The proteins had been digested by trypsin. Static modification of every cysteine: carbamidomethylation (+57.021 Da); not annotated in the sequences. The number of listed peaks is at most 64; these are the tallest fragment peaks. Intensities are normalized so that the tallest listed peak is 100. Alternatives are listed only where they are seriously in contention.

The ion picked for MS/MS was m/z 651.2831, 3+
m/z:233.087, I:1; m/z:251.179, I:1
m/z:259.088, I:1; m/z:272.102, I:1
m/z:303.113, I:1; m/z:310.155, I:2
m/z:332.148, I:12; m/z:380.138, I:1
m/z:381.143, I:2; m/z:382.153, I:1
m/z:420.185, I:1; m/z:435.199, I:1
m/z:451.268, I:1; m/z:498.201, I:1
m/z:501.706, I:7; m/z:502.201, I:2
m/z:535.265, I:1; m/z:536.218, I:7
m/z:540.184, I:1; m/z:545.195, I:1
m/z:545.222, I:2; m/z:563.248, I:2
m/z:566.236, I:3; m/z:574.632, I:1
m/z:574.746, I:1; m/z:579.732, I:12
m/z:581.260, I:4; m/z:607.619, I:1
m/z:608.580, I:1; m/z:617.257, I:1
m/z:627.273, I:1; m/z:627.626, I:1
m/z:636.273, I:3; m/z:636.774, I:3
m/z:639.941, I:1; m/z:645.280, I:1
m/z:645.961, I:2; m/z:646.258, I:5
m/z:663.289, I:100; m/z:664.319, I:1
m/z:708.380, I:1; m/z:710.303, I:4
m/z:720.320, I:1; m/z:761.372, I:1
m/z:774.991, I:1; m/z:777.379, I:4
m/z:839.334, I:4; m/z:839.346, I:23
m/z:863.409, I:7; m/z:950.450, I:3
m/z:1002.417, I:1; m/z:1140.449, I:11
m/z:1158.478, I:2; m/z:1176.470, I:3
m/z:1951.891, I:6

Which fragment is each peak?
435.199 y3
566.236 y4
663.289 y5
332.148 y5++
863.409 y7
381.143 b4
581.260 b6
710.303 b7
839.346 b8
1002.417 b9
501.706 b9++
545.222 b10++
1176.470 b11
645.280 b12++
646.258 y5-NH3
563.248 b6-H2O
536.218 b10-H2O++
579.732 b11-H2O++
636.273 b12-H2O++
259.088 internal EE
636.774 b12-H2O++ 13C

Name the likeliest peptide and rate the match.
GHADLSEEYSSIPMEMR
P(correct): 0.99

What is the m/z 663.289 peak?
m/z 663.289 is labelled y5, which refers to the last 5 residues (PMEMR), charge 1+.

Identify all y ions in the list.
y3, y4, y5 and y7.

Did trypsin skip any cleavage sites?
Zero.

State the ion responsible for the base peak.
That's y5 at m/z 663.289, in other words the last 5 residues (PMEMR), charge 1+.